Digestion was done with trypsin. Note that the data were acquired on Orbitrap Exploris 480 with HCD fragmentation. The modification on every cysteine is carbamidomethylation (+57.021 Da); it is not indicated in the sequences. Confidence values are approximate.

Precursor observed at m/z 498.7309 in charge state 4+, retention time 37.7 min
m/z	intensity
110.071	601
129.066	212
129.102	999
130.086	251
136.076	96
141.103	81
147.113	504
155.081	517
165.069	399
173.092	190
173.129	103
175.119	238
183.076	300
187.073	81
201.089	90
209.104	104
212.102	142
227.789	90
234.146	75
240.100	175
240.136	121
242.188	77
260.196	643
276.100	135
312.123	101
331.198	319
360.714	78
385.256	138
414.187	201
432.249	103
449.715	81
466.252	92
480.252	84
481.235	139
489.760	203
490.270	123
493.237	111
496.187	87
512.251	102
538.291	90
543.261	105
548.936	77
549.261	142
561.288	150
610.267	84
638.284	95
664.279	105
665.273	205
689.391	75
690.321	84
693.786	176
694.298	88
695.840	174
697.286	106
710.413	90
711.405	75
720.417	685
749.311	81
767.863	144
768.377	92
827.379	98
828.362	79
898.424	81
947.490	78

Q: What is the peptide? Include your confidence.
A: EAEQGSGEEKEEKEGDLK
Confidence: 99%

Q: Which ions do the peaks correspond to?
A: 129.102 is y1-H2O | 260.196 is y2 | 147.113 is y1 | 183.076 is b2-H2O | 130.086 is y1-NH3 | 173.092 is a2 | 695.840 is y12^2 | 561.288 is y5 | 767.863 is y14^2 | 493.237 is y13^3 | 432.249 is y4 | 512.251 is y14^3 | 312.123 is b3-H2O | 201.089 is b2 | 538.291 is y9^2 | 242.188 is y2-H2O | 689.391 is y6

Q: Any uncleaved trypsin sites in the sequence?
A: missed=2; after K10 and K13.

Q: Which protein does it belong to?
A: ATP-binding cassette sub-family F member 1 (Abcf1, Q6P542), residues 220 to 237.

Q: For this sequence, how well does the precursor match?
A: Computed m/z 498.7315, giving -1.1 ppm error.

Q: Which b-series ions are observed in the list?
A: b2.